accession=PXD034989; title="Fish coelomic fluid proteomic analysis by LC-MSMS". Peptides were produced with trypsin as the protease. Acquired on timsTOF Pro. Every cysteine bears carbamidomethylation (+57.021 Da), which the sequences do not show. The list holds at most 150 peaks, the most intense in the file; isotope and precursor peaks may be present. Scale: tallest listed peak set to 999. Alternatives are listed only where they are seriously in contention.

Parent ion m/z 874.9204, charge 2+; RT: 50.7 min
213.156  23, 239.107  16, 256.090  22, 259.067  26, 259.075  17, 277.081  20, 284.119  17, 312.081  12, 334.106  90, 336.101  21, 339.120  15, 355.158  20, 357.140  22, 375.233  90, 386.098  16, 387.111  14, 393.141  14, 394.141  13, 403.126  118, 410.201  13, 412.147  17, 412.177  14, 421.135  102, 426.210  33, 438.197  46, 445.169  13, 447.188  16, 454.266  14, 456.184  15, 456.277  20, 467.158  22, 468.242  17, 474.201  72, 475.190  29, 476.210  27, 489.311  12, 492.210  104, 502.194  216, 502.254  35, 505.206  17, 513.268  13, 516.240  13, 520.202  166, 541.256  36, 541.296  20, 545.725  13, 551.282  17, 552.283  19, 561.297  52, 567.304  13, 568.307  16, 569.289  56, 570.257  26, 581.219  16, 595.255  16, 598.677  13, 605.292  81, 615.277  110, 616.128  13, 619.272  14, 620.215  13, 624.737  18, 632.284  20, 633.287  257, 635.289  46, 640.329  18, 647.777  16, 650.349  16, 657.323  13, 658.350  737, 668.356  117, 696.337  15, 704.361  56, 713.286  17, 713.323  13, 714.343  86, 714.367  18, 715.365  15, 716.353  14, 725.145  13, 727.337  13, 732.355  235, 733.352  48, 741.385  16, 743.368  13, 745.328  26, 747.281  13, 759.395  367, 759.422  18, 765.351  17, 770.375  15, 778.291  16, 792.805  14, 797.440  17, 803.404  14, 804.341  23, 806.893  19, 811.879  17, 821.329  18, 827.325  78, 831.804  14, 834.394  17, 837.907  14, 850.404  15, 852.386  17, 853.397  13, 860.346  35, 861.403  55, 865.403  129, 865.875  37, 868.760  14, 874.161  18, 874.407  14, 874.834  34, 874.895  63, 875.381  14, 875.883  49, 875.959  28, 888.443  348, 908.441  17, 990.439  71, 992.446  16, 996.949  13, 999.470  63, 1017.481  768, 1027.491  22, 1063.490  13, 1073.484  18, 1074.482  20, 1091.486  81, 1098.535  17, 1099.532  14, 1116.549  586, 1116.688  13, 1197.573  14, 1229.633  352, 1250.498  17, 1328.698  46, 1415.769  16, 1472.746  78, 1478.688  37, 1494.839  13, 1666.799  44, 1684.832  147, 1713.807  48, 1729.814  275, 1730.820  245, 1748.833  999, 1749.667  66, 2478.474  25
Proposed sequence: M(+15.99)EGSVLVEETPGESLR
Estimated probability: 0.99
Molecular formula: C72H121N19O29S; Calculated mass: 1747.8298 Da; Backbone bonds with an ion: 11 of 15; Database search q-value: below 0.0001; Source protein: LOW QUALITY PROTEIN: apolipoprotein Bb, tandem duplicate 1 (apobb.1, A0A6P6RLQ1); Position in protein: 1344-1359; Measured neutral mass: 1747.826 Da; Order taken from the database: M1-E2, G12-E13, S14-R16
Labelled peaks:
- 1748.833: p
- 1017.481: y9
- 658.350: y6
- 1116.549: y10
- 759.395: y7
- 1229.633: y11
- 888.443: y8
- 633.287: b6
- 732.355: b7
- 502.194: b5-H2O
- 520.202: b5
- 403.126: b4-H2O
- 668.356: b7-CH4SO
- 615.277: b6-H2O
- 492.210: a5
- 421.135: b4
- 334.106: b3
- 375.233: y3
- 714.343: b7-H2O
- 605.292: a6
- 1091.486: b10
- 1472.746: y14
- 990.439: b9
- 999.470: y9-H2O
- 569.289: b6-CH4SO
- 704.361: a7
- 861.403: b8
- 561.297: y5
- 733.352: b7 iso1
- 1328.698: y12
- 213.156: int(VL)
- 1027.491: b10-CH4SO
- 357.140: b4-CH4SO
- 277.081: b2
- 1074.482: b10-H2O iso1
- 640.329: y6-H2O
- 1073.484: b10-H2O
- 259.075: b2-H2O
- 1098.535: y10-H2O
- 741.385: y7-H2O
- 393.141: a4
- 1099.532: y10-H2O iso1
- 1063.490: a10